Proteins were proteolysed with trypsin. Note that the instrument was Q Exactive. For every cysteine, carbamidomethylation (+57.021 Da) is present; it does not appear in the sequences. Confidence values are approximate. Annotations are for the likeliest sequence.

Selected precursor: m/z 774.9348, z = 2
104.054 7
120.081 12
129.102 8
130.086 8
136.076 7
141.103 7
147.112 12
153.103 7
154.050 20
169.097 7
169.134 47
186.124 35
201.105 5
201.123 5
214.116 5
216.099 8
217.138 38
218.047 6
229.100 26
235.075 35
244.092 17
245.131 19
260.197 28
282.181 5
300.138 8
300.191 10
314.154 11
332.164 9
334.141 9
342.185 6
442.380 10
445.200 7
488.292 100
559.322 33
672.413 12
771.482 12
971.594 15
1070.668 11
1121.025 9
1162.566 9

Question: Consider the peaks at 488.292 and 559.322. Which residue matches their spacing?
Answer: Spacing 71.030 -> alanine (A), residue mass 71.037.

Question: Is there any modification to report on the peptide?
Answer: Yes. Modification entry: oxidation on M4.

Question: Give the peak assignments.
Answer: Imm-M = 104.054, y1-H2O+ = 129.102, y1-NH3+ = 130.086, internal AP-CO = 141.103, y1+ = 147.112, internal AP = 169.097, internal PM-CO = 201.105, internal SL = 201.123, a2+ = 217.138, internal PM = 229.100, internal SM[Oxidation] = 235.075, b2+ = 245.131, y2+ = 260.197, internal IAP = 282.181, internal APM = 300.138, internal VSL = 300.191, b3-H2O+ = 314.154, b3+ = 332.164, internal SM[Oxidation]V = 334.141, internal PML = 342.185, y4+ = 488.292, y5+ = 559.322, y6+ = 672.413, y7+ = 771.482, y9+ = 971.594, y10+ = 1070.668

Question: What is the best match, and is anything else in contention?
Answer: LMSM[Oxidation]VSLVIAPMLK (99%)

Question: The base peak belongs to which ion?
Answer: Identity of m/z 488.292: y4+ - the last 4 residues (PMLK), charge 1+.

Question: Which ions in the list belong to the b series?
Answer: b2 and b3.

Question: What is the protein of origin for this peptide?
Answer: Putative K(+)-stimulated pyrophosphate-energized sodium pump (hppA, A0AA87NN75, Treponema medium), residues 675 to 688 (not unique: other genes encoding it, 1).